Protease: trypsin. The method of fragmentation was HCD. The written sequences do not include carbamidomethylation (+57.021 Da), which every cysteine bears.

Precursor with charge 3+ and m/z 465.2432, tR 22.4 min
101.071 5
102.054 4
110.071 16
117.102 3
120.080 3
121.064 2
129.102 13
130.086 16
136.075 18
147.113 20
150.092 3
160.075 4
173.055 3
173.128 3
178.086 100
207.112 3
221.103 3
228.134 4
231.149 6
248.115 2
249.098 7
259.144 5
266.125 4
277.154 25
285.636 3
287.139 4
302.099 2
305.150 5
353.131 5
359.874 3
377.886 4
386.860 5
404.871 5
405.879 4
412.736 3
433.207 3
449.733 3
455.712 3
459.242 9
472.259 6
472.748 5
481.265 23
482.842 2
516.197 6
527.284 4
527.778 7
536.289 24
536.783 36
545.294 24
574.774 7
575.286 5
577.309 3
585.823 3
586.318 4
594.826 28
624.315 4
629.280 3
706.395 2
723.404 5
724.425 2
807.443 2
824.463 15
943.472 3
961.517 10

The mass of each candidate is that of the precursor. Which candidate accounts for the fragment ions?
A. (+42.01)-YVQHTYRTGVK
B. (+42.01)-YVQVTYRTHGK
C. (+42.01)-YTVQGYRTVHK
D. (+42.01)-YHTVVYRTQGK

Best fit: A
Tally of matched b and y ions: 12 for A, 8 for B, 3 for C and 3 for D.

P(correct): 99%
Identified fragments: 147.113 y1, 824.463 y7, 412.736 y7 2+, 961.517 y8, 481.265 y8 2+, 545.294 y9 2+, 594.826 y10 2+, 305.150 b2, 433.207 b3, 285.636 b4 2+, 574.774 b9 2+, 624.315 b10 2+, 129.102 y1-H2O, 130.086 y1-NH3, 706.395 y6-NH3, 807.443 y7-NH3, 472.259 y8-H2O 2+, 472.748 y8-NH3 2+, 536.289 y9-H2O 2+, 536.783 y9-NH3 2+, 585.823 y10-H2O 2+, 586.318 y10-NH3 2+, 287.139 b2-H2O, 178.086 a1, 277.154 a2, 459.242 precursor-H2O 3+, 228.134 internal VQ, 266.125 internal QH, 101.071 imm(Q), 110.071 imm(H), 136.075 imm(Y)